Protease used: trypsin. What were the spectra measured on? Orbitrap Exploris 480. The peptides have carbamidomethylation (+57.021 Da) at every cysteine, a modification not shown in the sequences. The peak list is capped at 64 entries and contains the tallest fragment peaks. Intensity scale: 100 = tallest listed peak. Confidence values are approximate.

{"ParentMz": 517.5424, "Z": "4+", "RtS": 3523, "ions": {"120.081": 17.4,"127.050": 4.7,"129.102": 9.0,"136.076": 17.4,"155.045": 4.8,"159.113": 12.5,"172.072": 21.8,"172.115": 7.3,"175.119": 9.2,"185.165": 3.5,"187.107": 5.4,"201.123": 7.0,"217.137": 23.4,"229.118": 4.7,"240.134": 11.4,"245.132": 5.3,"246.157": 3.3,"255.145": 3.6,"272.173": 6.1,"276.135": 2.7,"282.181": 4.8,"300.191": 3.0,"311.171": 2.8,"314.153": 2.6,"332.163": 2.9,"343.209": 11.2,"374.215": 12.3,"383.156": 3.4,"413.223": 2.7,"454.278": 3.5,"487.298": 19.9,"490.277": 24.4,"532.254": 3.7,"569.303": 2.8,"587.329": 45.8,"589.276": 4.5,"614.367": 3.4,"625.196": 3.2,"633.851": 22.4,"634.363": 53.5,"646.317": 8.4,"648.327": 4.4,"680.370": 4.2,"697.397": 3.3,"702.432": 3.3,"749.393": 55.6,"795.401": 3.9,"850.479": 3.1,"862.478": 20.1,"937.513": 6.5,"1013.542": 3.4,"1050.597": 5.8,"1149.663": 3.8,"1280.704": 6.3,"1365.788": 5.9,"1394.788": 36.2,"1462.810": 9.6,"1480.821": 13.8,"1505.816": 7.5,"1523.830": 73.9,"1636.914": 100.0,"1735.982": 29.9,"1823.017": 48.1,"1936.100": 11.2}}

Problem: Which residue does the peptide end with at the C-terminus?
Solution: R = arginine.

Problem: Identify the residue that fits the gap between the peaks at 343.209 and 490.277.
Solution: They sit 147.068 apart, and that matches phenylalanine (F) (residue mass 147.068).

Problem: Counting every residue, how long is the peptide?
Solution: Number of residues: 18.

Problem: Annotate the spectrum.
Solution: 120.081: Imm-F | 159.113: internal-SV-CO | 175.119: y1 | 187.107: internal-SV | 201.123: internal-LS | 217.137: a2 | 245.132: b2 | 255.145: y2-NH3 | 272.173: y2 | 282.181: internal-LSV-H2O | 300.191: internal-LSV | 314.153: b3-H2O | 332.163: b3 | 343.209: y3 | 413.223: b4-H2O | 490.277: y4 | 587.329: y5 | 633.851: y11^2 | 680.370: internal-PRPELS | 697.397: b12^2 | 1013.542: y9 | 1280.704: b11 | 1394.788: y12 | 1462.810: b13-H2O | 1480.821: b13 | 1505.816: y13-H2O | 1523.830: y13 | 1636.914: y14 | 1735.982: y15 | 1823.017: y16 | 1936.100: y17

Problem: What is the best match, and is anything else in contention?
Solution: {"MLSVIEKPRPELSPFAPR": "99%"}
Likely interfering peptide: GNLDFLQAR/2 at m/z 517.28, with 172.072: b2 | 246.157: y2 | 374.215: y3 | 487.298: y4 | 634.363: y5 | 749.393: y6 | 862.478: y7